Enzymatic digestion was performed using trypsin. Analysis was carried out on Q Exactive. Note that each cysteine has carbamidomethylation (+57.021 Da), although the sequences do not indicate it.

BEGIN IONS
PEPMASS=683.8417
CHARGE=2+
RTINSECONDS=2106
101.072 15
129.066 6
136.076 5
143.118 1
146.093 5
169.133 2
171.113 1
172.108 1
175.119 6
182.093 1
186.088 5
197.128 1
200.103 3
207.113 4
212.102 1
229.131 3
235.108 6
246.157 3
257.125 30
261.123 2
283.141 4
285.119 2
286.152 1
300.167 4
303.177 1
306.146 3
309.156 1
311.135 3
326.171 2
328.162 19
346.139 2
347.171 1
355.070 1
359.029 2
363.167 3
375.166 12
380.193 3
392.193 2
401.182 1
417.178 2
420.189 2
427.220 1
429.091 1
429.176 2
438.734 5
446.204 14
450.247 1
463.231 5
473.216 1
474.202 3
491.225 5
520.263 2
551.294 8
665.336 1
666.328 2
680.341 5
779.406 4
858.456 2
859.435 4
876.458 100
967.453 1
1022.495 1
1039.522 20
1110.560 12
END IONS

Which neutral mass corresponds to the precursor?
A neutral mass of 1365.669 Da follows from (m/z − 1.00728) × 2.

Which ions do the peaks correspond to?
175.119: y1, 303.177: y2, 450.247: y3, 551.294: y4, 680.341: y5, 779.406: y6, 876.458: y7, 438.734: y7++, 1039.522: y8, 520.263: y8++, 1110.560: y9, 129.066: b2, 257.125: b3, 328.162: b4, 491.225: b5, 286.152: y2-NH3, 859.435: y7-NH3, 1022.495: y8-NH3, 311.135: b4-NH3, 473.216: b5-H2O, 474.202: b5-NH3, 101.072: a2, 229.131: a3, 300.167: a4, 463.231: a5, 169.133: internal-PV-CO, 172.108: internal-QA-CO, 186.088: internal-GQ, 197.128: internal-PV, 200.103: internal-QA, 207.113: internal-AY-CO, 235.108: internal-AY, 261.123: internal-YP, 326.171: internal-PVE, 363.167: internal-QAY, 420.189: internal-GQAY, 427.220: internal-PVET, 136.076: Y immonium

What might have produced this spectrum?
AGQAYPVETFQR, 0.99

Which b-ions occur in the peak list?
b2, b3, b4 and b5.

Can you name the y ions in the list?
y1, y2, y3, y4, y5, y6, y7, y8 and y9.

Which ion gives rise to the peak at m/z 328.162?
Peak m/z 328.162 -> b4: the first 4 residues (AGQA), charge 1+.